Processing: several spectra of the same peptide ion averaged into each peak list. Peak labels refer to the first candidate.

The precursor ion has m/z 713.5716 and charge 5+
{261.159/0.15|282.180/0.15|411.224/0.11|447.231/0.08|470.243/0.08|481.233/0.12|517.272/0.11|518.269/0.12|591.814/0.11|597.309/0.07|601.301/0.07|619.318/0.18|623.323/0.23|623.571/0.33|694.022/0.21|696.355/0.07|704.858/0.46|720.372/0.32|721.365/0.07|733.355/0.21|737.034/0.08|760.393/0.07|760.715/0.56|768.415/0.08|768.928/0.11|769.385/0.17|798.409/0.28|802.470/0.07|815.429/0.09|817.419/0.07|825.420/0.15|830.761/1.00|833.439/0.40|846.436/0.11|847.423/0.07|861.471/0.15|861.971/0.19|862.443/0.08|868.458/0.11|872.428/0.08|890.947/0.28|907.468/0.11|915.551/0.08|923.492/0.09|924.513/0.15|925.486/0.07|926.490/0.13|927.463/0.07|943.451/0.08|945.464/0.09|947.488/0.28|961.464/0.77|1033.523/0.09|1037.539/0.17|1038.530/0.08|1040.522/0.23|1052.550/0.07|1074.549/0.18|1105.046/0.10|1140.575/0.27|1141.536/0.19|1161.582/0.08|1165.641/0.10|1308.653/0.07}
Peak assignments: 261.159 y2 | 447.231 y3 | 481.233 y8++ | 518.269 y4 | 601.301 y5-H2O | 619.318 y5 | 623.323 b11-H2O++ | 830.761 b22+++ | 847.423 y7 | 868.458 b23+++ | 943.451 y8-H2O | 961.464 y8 | 1038.530 b19-NH3++ | 1074.549 y9 | 1161.582 y10 | 1308.653 y11
Best hit: E[Glu->pyro-Glu]MLRPNGEVVRVGMGFKPLYFSINDITAWNK 0.90
PTMs: cyclisation to pyroglutamate on E1; Matched intensity: 31%; Order taken from the database: E1-Y20, D25-I26, N30-K31

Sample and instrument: The sample originates from Escherichia coli. Fragmentation method: HCD.